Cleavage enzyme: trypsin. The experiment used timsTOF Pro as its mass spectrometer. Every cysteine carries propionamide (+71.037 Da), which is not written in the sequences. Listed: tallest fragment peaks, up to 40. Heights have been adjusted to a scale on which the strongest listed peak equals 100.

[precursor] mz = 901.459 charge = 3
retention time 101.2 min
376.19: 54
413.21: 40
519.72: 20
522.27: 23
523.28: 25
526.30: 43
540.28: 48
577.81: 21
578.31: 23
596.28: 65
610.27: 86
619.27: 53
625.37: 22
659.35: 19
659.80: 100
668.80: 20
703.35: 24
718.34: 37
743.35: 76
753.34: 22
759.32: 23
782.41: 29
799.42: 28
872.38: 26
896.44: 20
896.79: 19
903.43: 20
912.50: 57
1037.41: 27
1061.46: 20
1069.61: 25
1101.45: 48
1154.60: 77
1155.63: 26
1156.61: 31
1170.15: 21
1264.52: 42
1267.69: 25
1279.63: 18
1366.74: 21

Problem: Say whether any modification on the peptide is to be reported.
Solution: Nope.

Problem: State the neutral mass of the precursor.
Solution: Result 2701.355 Da; calc: (m/z − 1.00728) × 3.

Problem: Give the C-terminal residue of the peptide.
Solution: K, that is, lysine.

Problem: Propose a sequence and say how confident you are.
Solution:
1. RMPCAEDYLSVVLNQLCVLHEK | very high

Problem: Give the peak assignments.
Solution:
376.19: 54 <?>
413.21: 40 <y3>
519.72: 20 <?>
522.27: 23 <?>
523.28: 25 <?>
526.30: 43 <y4>
540.28: 48 <?>
577.81: 21 <y9++>
578.31: 23 <y9++ 13C>
596.28: 65 <?>
610.27: 86 <b10-H2O++>
619.27: 53 <b10++>
625.37: 22 <y5>
659.35: 19 <?>
659.80: 100 <b11-H2O++>
668.80: 20 <b11++>
703.35: 24 <?>
718.34: 37 <b12++>
743.35: 76 <?>
753.34: 22 <?>
759.32: 23 <b6>
782.41: 29 <?>
799.42: 28 <y6>
872.38: 26 <?>
896.44: 20 <?>
896.79: 19 <?>
903.43: 20 <?>
912.50: 57 <y7>
1037.41: 27 <b8>
1061.46: 20 <?>
1069.61: 25 <?>
1101.45: 48 <?>
1154.60: 77 <y9>
1155.63: 26 <?>
1156.61: 31 <?>
1170.15: 21 <?>
1264.52: 42 <?>
1267.69: 25 <y10>
1279.63: 18 <?>
1366.74: 21 <y11>